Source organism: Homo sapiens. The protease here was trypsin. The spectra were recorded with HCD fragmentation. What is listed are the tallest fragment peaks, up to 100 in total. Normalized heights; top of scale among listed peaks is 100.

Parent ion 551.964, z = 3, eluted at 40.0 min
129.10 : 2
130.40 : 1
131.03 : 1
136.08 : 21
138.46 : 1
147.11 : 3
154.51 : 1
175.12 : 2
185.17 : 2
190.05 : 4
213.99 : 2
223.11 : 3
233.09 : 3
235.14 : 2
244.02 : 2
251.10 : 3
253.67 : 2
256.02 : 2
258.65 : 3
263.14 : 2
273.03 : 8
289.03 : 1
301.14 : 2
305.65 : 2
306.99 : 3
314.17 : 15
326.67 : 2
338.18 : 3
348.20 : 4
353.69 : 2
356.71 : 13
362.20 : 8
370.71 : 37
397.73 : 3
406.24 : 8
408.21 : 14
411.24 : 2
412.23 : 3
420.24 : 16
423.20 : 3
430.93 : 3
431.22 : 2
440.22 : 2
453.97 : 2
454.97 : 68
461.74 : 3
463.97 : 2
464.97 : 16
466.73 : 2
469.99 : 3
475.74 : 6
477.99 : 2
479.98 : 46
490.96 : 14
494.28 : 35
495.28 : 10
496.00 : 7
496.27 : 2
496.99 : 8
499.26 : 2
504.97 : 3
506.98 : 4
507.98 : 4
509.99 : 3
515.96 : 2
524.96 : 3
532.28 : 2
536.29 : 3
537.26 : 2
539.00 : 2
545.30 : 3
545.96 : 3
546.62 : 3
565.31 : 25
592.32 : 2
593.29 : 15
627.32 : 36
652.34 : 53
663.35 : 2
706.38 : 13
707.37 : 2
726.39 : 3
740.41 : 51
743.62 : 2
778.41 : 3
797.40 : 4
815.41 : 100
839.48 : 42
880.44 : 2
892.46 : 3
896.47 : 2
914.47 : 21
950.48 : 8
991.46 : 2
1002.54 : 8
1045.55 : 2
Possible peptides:
#1 VRDQQLVYSAGVYR (secure)
Modifications: none
Matched intensity: 55%
Protein: Anaphase-promoting complex subunit 2 (ANAPC2, Q9UJX6)
Position in protein: 803-816
Precursor neutral mass: 1652.870 Da
Peak labels: imm. Y (136.08), y1+ (175.12), internal YS-CO (223.11), internal YS-H2O (233.09), internal VY-CO (235.14), internal YS (251.10), internal VY (263.14), b5-NH3++ (305.65), b5++ (314.17), y6++ (326.67), y2+ (338.18), b6-NH3++ (362.20), b6++ (370.71), y7++ (408.21), b7-H2O++ (411.24), b7++ (420.24), b4+ (499.26), b9-H2O++ (536.29), parent-H2O+++ (545.96), y5+ (565.31), b5+ (627.32), y6+ (652.34), b6+ (740.41), y7-H2O+ (797.40), y7+ (815.41), b7+ (839.48), y8-H2O+ (896.47), y8+ (914.47), b8+ (1002.54)